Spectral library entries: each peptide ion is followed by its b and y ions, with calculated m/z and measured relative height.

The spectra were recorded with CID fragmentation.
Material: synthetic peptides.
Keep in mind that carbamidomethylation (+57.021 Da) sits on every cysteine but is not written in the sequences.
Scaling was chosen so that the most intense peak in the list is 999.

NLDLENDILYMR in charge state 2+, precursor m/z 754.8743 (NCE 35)
228.134 133 b2
306.159 266 y2
343.161 183 b3
405.713 33 y6^2+
456.245 183 b4
462.734 33 y7^2+
469.223 999 y3
527.255 33 y8^2+
582.307 749 y4
583.797 50 y9^2+
585.288 383 b5
641.311 350 y10^2+
695.391 433 y5
697.853 500 y11^2+
699.331 250 b6
810.418 233 y6
814.358 450 b7
924.461 716 y7
927.442 300 b8
1040.526 549 b9
1053.503 616 y8
1166.587 333 y9
1203.589 250 b10
1281.614 749 y10
1334.630 183 b11
1394.698 17 y11

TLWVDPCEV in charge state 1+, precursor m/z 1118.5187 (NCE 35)
401.218 30 b3
500.287 20 b4
504.212 999 y4
615.314 40 b5
619.239 340 y5
718.308 120 y6
872.397 80 b7
904.387 480 y7
1001.440 480 b8

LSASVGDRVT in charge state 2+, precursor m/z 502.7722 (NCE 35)
201.123 50 b2
219.134 20 y2
272.160 10 b3
323.680 20 y6^2+
359.193 60 b4
367.196 10 y7^2+
375.235 40 y3
393.709 110 b8^2+
402.714 100 y8^2+
443.243 500 b9^2+
446.230 30 y9^2+
458.261 200 b5
490.262 330 y4
547.283 999 y5
630.309 20 b7
646.352 210 y6
733.384 230 y7
786.410 110 b8
804.421 200 y8
885.479 190 b9
891.453 40 y9

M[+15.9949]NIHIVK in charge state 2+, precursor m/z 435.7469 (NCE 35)
147.113 330 y1
246.181 370 y2
262.086 200 b2
305.208 20 y5^2+
313.160 70 b5^2+
359.265 390 y3
362.229 50 y6^2+
375.170 370 b3
496.324 589 y4
512.229 260 b4
609.408 470 y5
625.313 539 b5
723.451 190 y6
724.381 999 b6

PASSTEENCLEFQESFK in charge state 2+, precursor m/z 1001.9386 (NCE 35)
294.181 20 y2
343.161 20 b4
381.213 170 y3
444.209 20 b5
510.256 230 y4
573.251 130 b6
638.314 260 y5
702.294 170 b7
780.338 60 y12^2+
785.383 999 y6
816.337 140 b8
830.862 30 y13^2+
874.378 10 y14^2+
914.425 629 y7
917.894 190 y15^2+
953.412 50 y16^2+
976.368 110 b9
1027.510 370 y8
1089.452 130 b10
1187.540 450 y9
1218.494 360 b11
1301.583 629 y10
1365.563 130 b12
1430.626 470 y11
1493.621 140 b13
1559.668 280 y12
1622.664 130 b14
1660.716 170 y13
1709.696 50 b15
1747.748 120 y14
1834.780 90 y15
1856.764 30 b16

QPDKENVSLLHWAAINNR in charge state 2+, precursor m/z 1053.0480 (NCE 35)
403.205 91 y3
516.289 91 y4
587.326 91 y5
631.330 45 b11^2+
658.363 272 y6
759.889 45 b13^2+
795.407 136 b14^2+
818.931 91 y14^2+
844.442 363 y7
882.979 726 y15^2+
908.971 136 b16^2+
940.492 636 y16^2+
965.992 91 b17^2+
981.501 636 y8
989.019 999 y17^2+
1011.511 227 b9
1094.585 318 y9
1207.669 136 y10
1294.702 272 y11
1393.770 45 y12
1507.813 136 y13
1764.950 91 y15
1930.977 91 b17